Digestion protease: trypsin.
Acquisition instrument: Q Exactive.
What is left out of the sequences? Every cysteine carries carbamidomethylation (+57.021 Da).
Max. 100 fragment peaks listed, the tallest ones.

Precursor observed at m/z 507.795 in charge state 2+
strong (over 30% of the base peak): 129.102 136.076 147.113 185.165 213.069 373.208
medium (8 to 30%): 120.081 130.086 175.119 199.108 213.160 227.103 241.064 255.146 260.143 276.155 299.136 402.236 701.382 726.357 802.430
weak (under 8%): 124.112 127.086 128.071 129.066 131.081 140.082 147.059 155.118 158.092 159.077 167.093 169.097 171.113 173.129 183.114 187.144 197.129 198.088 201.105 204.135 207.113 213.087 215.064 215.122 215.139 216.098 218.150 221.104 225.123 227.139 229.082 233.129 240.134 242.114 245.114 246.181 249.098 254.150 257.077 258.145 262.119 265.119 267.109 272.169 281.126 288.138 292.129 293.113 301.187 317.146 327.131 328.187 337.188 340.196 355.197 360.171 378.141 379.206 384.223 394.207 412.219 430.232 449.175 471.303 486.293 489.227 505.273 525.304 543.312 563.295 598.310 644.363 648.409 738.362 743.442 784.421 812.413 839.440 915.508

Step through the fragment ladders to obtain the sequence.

With a charge of 2+, the precursor at m/z 507.795 amounts to 1013.575 Da as a neutral molecule.

Take water plus a proton (19.018) as the start and read the y series from the C-terminus:
y1 147.113: +128.095 = K
y2 276.155: +129.042 = E
y3 373.208: +97.053 = P
y4 486.293: +113.085 = L/I
y5 543.312: +57.019 = G
y6 644.363: +101.051 = T
y7 701.382: +57.019 = G
y8 802.430: +101.048 = T
y9 915.508: +113.078 = L/I
Beyond the last y ion, up to the whole peptide (MH+): 99.07 = V

The peptide matched here is VITGTGLPEK; its mass is calculated as 1013.576 Da. The mass differences alone cannot distinguish L from I.

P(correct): 99%
What each peak is: 129.102: y1-H2O, 130.086: y1-NH3, 131.081: int. TG-CO, 147.113: y1, 159.077: int. TG, 171.113: int. GL, 185.165: a2, 187.144: int. IT-CO, 197.129: int. IT-H2O, 198.088: int. GTG-H2O, 199.108: int. PE-CO, 213.160: b2, 215.139: int. IT, 216.098: int. GTG, 227.103: int. PE, 258.145: y2-H2O, 276.155: y2, 317.146: int. TGTG, 355.197: y3-H2O, 373.208: y3, 486.293: y4, 525.304: y5-H2O, 543.312: y5, 644.363: y6, 701.382: y7, 784.421: y8-H2O, 802.430: y8, 915.508: y9